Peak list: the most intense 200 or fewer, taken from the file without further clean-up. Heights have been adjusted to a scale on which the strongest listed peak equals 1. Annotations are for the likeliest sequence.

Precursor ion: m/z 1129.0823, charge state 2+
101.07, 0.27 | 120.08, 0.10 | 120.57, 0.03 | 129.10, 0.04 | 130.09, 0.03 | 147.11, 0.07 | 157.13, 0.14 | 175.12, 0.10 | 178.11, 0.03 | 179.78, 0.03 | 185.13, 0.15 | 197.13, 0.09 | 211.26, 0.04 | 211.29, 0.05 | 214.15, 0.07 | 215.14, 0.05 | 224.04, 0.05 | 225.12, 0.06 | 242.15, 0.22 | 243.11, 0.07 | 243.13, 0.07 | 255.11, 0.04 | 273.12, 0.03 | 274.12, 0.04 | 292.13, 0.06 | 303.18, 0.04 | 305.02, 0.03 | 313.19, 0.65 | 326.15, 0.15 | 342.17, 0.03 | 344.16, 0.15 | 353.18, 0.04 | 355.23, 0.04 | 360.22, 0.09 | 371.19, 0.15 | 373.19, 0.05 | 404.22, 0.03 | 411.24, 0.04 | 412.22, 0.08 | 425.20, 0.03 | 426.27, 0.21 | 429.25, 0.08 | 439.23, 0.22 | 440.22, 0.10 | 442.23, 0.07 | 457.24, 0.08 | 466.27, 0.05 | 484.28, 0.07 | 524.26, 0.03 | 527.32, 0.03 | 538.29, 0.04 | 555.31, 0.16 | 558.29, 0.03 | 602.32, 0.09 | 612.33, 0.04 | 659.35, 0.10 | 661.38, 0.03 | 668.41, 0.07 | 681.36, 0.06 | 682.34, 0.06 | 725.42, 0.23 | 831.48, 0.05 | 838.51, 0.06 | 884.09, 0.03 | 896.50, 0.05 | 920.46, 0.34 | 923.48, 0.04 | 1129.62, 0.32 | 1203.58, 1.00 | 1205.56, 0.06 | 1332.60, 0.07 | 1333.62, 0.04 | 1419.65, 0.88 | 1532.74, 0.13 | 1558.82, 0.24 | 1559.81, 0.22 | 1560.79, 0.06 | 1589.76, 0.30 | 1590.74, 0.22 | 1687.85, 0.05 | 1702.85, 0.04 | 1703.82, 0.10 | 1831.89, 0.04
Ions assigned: 175.12 (y1); 303.18 (y2); 404.22 (y3); 602.32 (y5); 659.35 (y6); 920.46 (y8); 1203.58 (y11); 1332.60 (y12); 1419.65 (y13); 1532.74 (y14); 1589.76 (y15); 1702.85 (y16); 1831.89 (y17); 185.13 (b2); 313.19 (b3); 426.27 (b4); 555.31 (b5); 668.41 (b6); 725.42 (b7); 838.51 (b8); 538.29 (b5-NH3); 157.13 (a2); 527.32 (a5); 214.15 (internal LQ-CO); 215.14 (internal IE-CO); 225.12 (internal IE-H2O); 242.15 (internal LQ); 243.13 (internal IE); 353.18 (internal QIE-H2O); 355.23 (internal LQI); 371.19 (internal QIE); 484.28 (internal LQIE); 101.07 (imm(Q)); 120.08 (imm(F))
Top candidate: ALQIELGISEPADNFGPTTQR
Probability correct: 0.90
Other candidates: none
Modifications: none
Cleavages seen: 15 of 20
From protein: Uncharacterized protein YbfG (ybfG, O31447)
Position in protein: 43-63
Species: Bacillus subtilis
Measured neutral mass: 2256.150 Da

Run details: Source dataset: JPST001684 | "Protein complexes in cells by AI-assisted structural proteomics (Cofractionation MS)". The sample under study is from Bacillus subtilis subsp. subtilis str. 168. Recorded for this sample: strain: 168. enzyme=trypsin. Tandem mass spectra were obtained on Q Exactive.